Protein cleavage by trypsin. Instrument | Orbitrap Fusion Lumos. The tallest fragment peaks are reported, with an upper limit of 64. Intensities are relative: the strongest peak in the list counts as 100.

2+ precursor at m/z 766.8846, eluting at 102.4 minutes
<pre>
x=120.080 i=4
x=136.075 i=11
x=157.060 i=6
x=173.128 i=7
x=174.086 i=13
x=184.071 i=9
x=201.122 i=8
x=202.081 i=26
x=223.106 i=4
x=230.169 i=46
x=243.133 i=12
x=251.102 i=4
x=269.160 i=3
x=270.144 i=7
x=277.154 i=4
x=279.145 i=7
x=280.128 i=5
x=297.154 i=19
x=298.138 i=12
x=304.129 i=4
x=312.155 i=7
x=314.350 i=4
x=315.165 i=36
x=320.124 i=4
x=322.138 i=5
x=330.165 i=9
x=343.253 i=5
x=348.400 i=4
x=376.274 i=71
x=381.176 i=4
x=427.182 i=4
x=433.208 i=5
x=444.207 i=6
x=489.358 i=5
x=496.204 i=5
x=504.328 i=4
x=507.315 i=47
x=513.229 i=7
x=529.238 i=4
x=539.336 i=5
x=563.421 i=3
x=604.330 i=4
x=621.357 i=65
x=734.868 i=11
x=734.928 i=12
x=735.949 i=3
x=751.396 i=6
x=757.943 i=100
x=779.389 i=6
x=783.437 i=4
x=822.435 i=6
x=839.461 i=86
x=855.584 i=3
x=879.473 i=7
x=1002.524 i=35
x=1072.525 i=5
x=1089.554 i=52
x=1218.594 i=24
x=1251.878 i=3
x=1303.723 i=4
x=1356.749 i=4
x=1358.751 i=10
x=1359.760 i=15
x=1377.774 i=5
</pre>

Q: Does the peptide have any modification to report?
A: Yes, the following: a TMT 6/10/11-plex tag on K11.

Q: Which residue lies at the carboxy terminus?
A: Lysine [K].

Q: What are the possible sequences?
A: NSLESYAFNMK[TMT6plex] (prob. 99%)

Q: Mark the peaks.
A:
* 120.080 = immonium F
* 136.075 = immonium Y
* 173.128 = SL-CO internal
* 174.086 = a2
* 184.071 = b2-H2O
* 201.122 = SL internal
* 202.081 = b2
* 223.106 = SY-CO internal
* 230.169 = tag ion
* 243.133 = LE internal
* 251.102 = SY internal
* 297.154 = b3-H2O
* 298.138 = b3-NH3
* 304.129 = SYA-H2O internal
* 312.155 = SLE-H2O internal
* 315.165 = b3
* 322.138 = SYA internal
* 330.165 = SLE internal
* 376.274 = y1
* 427.182 = b4-NH3
* 444.207 = b4
* 507.315 = y2
* 513.229 = b5-H2O
* 604.330 = y3-NH3
* 621.357 = y3
* 751.396 = y4-NH3
* 822.435 = y5-NH3
* 839.461 = y5
* 1002.524 = y6
* 1072.525 = y7-NH3
* 1089.554 = y7
* 1218.594 = y8

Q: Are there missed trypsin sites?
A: No site was missed.

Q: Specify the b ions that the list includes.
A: b2, b3 and b4.

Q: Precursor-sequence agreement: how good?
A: We calculate m/z 766.8845, so the error is +0.2 ppm.

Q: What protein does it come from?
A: Heat shock protein family A (Hsp70) member 8 (HSPA8, A0ABI7YYV4), residues 549 to 559.